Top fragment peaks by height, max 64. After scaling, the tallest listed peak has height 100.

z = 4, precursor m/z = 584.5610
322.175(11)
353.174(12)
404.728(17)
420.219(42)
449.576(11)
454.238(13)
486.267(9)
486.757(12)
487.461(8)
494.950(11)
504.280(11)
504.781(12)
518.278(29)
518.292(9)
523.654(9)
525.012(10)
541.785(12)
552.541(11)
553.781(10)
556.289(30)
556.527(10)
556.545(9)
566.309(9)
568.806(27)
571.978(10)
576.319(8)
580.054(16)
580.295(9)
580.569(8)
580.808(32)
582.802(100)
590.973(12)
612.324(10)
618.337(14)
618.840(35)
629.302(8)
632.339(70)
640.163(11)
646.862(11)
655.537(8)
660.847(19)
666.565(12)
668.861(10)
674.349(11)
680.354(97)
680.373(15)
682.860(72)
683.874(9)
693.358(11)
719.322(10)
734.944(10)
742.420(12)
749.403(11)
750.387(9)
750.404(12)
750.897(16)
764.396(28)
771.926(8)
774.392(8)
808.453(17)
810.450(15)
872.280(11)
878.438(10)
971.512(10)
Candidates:
- [Acetyl]-ARMNRPAPVEVTYKNMRFL (very likely, 90%)
Molecular formula: C103H167N31O27S2
Share of listed intensity explained: 48%
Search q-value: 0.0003
Organism: Mus musculus
Precursor neutral mass: 2334.215 Da
Order not fixed by the main ion series: A1-A7, P8-V9, M16-L19
Interpreted peaks:
404.728,y_6^2
420.219,b_7^2
486.267,y_7^2
518.278,b_9^2
566.309,y_4
580.054,parent-18^4
580.295,parent-17^4
582.802,b_10^2
632.339,b_11^2
674.349,b_12-17^2
680.354,y_5
682.860,b_12^2
750.387,b_6-18
764.396,b_13^2
808.453,y_6
971.512,y_7

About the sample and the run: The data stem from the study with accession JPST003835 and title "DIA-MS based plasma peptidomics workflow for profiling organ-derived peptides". Sample: Mus musculus. The study builds a DIA-MS peptidomics workflow for mouse plasma, using organ-derived peptides to make empirical spectral libraries. Peptide extracts from plasma and eleven organs were acquired by DDA and DIA, used to build libraries, and then applied to plasma DIA data. Sample details: material: hippocampus; extract: endogenous peptide extract. Digestion protocol: none (no protease). Which instrument? timsTOF HT.